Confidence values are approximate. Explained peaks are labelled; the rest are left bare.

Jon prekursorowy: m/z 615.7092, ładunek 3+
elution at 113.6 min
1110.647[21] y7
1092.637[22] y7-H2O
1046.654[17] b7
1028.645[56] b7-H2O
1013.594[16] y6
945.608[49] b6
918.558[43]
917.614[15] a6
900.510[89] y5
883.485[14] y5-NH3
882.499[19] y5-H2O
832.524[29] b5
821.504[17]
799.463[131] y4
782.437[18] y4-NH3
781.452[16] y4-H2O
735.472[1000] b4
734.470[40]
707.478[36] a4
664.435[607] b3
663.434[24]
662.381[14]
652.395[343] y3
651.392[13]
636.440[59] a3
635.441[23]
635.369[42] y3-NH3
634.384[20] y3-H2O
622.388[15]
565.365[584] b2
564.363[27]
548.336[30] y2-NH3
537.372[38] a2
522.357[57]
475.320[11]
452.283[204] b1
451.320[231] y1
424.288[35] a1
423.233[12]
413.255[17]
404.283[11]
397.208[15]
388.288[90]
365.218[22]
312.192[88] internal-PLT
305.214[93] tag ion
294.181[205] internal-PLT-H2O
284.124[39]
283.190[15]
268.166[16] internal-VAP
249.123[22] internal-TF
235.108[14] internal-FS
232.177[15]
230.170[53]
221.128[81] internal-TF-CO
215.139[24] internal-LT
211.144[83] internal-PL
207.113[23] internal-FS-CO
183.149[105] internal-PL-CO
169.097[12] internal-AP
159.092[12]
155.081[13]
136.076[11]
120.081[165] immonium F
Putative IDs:
1. (+304.21)-FLVAPLTFSNK(+304.21) - 99%
Modifications: a TMTpro tag on the N-terminus and a TMTpro tag on K11; Formula: C76[13C]14H143N15[15N]4O21; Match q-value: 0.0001; Source protein: Xylosyltransferase 1 (Xylt1, Q811B1); Species: Mus musculus

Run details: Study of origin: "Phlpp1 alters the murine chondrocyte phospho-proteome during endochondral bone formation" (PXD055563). Sample from Mus musculus. Enzyme: trypsin. Recorded on Orbitrap Fusion Lumos.